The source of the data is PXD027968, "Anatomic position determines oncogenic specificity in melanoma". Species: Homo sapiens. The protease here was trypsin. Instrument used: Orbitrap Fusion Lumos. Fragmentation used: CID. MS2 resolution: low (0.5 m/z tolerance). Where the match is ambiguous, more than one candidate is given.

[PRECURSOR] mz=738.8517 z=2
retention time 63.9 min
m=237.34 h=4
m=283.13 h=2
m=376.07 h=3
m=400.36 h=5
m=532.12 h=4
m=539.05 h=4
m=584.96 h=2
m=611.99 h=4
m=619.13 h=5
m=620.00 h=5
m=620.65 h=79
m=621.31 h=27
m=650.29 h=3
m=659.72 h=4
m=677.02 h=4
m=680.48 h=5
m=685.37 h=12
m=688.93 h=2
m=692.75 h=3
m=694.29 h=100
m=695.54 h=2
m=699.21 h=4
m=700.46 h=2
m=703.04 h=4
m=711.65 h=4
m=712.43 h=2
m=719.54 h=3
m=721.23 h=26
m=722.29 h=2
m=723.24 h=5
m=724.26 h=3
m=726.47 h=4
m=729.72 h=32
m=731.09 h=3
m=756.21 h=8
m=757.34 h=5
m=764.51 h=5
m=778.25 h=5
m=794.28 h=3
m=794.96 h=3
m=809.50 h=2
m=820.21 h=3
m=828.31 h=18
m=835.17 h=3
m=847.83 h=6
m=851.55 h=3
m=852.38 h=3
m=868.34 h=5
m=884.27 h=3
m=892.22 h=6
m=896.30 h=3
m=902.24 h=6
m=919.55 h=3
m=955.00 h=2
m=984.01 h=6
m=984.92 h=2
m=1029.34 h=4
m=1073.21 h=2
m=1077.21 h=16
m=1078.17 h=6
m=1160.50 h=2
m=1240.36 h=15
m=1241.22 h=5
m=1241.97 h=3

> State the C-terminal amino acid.
That is alanine (A).

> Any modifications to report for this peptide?
Yes. Modification(s): a TMT 6/10/11-plex tag on the N-terminus.

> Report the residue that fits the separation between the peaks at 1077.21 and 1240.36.
Gap of 163.15 observed, consistent with residue mass 163.06 for tyrosine (Y).

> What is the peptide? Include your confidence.
[+229.1629]-SSGPYGGGGQYFA (prob. 99%)

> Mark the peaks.
* 699.21 = y(7)
* 756.21 = y(8)
* 1073.21 = y(11)
* 1160.50 = y(12)
* 721.23 = b(5)
* 778.25 = b(6)
* 835.17 = b(7)
* 892.22 = b(8)
* 1077.21 = b(10)
* 1240.36 = b(11)
* 902.24 = y(9)-17
* 376.07 = a(2)
* 729.72 = parent-18^2
* 722.29 = b(5) M+1
* 1078.17 = b(10) M+1
* 1241.22 = b(11) M+1

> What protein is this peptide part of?
Heterogeneous nuclear ribonucleoprotein A1 (HNRNPA1, P09651), residues 337 to 349; number of other genes with the same peptide: 1.

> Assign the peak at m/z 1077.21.
m/z 1077.21 is due to b(10), that is, the first 10 residues (SSGPYGGGGQ), charge 1+.